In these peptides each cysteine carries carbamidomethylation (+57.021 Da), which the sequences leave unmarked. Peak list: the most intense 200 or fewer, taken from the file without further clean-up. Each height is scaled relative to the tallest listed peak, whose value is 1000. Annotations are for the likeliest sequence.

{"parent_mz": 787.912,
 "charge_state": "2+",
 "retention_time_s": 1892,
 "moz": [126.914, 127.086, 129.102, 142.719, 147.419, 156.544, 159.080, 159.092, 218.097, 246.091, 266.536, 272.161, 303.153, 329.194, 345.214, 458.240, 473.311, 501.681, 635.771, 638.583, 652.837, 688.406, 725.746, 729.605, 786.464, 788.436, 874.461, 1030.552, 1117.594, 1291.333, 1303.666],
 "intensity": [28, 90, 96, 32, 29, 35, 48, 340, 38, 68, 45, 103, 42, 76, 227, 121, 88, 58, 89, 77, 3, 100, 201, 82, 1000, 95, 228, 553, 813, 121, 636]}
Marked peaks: 129.10 y1-18 | 159.08 b2 | 159.09 W immonium | 272.16 b3 | 345.21 y3 | 458.24 b4 | 473.31 y4 | 688.41 y6 | 874.46 y8 | 1030.55 y10 | 1117.59 y11 | 1303.67 y12
Putative peptide: TGIWSGVDASQKPTK, probability 99%
Modified residues: none | Molecular formula: C69H111N19O23 | Monoisotopic mass: 1573.8100 Da | Intensity explained: 60% | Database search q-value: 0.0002 | From protein: Adenylate kinase (ADK1, Q5A4Q1)

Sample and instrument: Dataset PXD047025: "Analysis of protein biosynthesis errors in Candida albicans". The sample is from Candida albicans. Experimental condition: strain: T0; genotype: wild type; material: cells; medium: YPD; time: exponential phase (OD 1.0-1.5). The proteins were cleaved with trypsin. Analysis was carried out on Q Exactive.